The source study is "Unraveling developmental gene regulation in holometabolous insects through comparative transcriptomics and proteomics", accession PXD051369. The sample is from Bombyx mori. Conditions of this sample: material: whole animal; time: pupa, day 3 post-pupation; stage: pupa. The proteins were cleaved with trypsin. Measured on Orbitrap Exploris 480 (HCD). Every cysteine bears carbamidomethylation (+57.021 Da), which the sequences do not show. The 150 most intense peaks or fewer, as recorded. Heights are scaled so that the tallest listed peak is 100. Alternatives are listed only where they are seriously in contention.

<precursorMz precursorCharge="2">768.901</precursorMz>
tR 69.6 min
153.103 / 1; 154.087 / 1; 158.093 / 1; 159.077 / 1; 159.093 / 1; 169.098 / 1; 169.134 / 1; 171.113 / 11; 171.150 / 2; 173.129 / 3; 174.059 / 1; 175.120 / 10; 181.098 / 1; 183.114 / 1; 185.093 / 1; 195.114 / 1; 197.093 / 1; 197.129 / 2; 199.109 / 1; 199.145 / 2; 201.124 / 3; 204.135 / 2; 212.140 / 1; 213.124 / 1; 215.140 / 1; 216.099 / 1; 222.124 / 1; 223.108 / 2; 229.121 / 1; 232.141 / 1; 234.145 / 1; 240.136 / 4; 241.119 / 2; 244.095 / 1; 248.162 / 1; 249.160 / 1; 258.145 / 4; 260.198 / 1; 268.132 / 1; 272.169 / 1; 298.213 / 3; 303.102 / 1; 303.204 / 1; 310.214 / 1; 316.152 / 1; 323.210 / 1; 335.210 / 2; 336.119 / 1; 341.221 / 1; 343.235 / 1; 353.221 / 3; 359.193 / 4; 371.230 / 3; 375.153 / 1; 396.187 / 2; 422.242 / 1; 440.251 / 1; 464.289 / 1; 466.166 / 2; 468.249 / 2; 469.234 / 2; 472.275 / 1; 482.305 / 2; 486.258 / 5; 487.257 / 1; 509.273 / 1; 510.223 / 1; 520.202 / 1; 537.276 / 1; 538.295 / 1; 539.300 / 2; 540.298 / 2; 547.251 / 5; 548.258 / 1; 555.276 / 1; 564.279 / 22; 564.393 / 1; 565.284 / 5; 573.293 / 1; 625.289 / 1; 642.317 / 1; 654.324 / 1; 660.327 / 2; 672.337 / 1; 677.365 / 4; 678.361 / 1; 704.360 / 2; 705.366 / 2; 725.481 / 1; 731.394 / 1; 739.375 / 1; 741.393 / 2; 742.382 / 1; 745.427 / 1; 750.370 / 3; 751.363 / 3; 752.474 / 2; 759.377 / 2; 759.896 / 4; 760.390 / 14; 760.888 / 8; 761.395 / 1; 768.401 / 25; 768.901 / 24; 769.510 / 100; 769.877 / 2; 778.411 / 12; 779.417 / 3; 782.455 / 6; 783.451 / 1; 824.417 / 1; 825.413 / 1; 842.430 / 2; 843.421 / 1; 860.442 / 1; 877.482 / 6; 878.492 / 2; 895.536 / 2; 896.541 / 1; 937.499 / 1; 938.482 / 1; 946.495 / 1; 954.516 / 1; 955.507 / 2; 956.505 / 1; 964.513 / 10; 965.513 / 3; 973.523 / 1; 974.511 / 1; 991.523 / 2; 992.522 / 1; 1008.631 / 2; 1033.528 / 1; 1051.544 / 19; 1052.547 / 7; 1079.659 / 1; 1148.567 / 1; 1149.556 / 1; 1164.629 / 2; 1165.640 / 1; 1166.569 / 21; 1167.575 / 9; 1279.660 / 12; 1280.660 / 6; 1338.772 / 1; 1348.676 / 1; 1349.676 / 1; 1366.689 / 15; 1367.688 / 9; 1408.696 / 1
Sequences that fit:
1. (ac)-KSIDSSVTIPYER (fairly high)
Modified residues: acetylation on the N-terminus
Bonds covered: 10 of 12
Measured neutral mass: 1535.787 Da
Stretches of unproven order: P10-E12
Peak identities:
158.093 y1-NH3
171.113 b1
173.129 internal-SI-CO
175.120 y1
183.114 internal-SI-H2O
197.129 internal-TI-H2O
201.124 internal-SI
215.140 internal-TI
229.121 internal-ID
240.136 b2-H2O
241.119 b2-NH3
258.145 b2
316.152 internal-SID
343.235 a3
353.221 b3-H2O
371.230 b3
468.249 b4-H2O
469.234 b4-NH3
486.258 b4
487.257 b4 isotope
547.251 y4-NH3
548.258 y4-NH3 isotope
555.276 b5-H2O
564.279 y4
565.284 y4 isotope
573.293 b5
642.317 b6-H2O
660.327 b6
677.365 y5
759.896 parent-H2O++
760.390 parent-NH3++
760.888 parent-NH3++ isotope
761.395 parent-NH3++ 2nd isotope
768.901 parent++
778.411 y6
779.417 y6 isotope
842.430 b8-H2O
860.442 b8
877.482 y7
878.492 y7 isotope
946.495 y8-H2O
955.507 b9-H2O
956.505 b9-H2O isotope
964.513 y8
965.513 y8 isotope
973.523 b9
1033.528 y9-H2O
1051.544 y9
1052.547 y9 isotope
1148.567 y10-H2O
1149.556 y10-NH3
1166.569 y10
1167.575 y10 isotope
1279.660 y11
1280.660 y11 isotope
1348.676 y12-H2O
1349.676 y12-H2O isotope
1366.689 y12
1367.688 y12 isotope